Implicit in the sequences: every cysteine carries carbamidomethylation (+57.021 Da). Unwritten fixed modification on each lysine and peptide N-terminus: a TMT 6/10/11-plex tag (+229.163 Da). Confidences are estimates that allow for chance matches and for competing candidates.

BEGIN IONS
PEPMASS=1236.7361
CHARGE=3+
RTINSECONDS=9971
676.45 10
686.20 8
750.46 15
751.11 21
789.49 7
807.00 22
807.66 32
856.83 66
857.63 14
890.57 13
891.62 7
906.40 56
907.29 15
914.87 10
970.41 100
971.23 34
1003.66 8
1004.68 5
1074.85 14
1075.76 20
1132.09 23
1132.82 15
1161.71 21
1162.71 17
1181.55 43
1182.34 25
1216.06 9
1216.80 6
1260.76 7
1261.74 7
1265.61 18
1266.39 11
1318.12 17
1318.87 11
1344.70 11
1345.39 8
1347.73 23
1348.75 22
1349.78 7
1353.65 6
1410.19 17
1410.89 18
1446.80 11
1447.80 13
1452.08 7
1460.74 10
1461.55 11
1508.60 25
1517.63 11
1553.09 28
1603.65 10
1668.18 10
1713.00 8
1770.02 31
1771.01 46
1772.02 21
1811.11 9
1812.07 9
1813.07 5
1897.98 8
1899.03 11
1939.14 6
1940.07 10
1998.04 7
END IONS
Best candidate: KGGISNILEELVVQPLLVSVSALTLATETVR
Confidence in the match: 99%
Mods: only the fixed ones
Precursor mass error: +0.3 ppm
Share of listed intensity explained: 57%
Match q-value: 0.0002
Protein match: T-complex protein 1 subunit delta (CCT4, P50991)
Organism: Homo sapiens
Neutral mass: 3707.186 Da
Identified fragments:
- 676.45: y6
- 789.49: y7 +L
- 890.57: y8 +T
- 1003.66: y9 +L
- 1161.71: y11 +SA
- 1260.76: y12 +V
- 1347.73: y13 +S
- 1446.80: y14 +V
- 1770.02: y17 +PLL
- 1897.98: y18 +Q
- 1447.80: y27^2
- 686.20: b9^2
- 750.46: b10^2 +E
- 807.00: b11^2 +L
- 856.83: b12^2 +V
- 1811.11: b13 +V
- 906.40: b13^2
- 1939.14: b14 +Q
- 970.41: b14^2
- 1132.09: b17^2 +PLL
- 1181.55: b18^2 +V
- 1318.12: b21^2 +SVS
- 1410.19: b23^2 +AL
- 1460.74: b24^2 +T
- 1265.61: b20-H2O^2 or b20-NH3^2
- 891.62: y8 isotope
- 1004.68: y9 isotope
- 1162.71: y11 isotope
- 1261.74: y12 isotope
- 1348.75: y13 isotope
- 1812.07: b13 isotope
- 1899.03: y18 isotope

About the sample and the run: Sample origin: Homo sapiens. The proteins were cleaved with trypsin. Spectra were recorded on Orbitrap Fusion Lumos using CID fragmentation. Fragment tolerance: 0.5 m/z.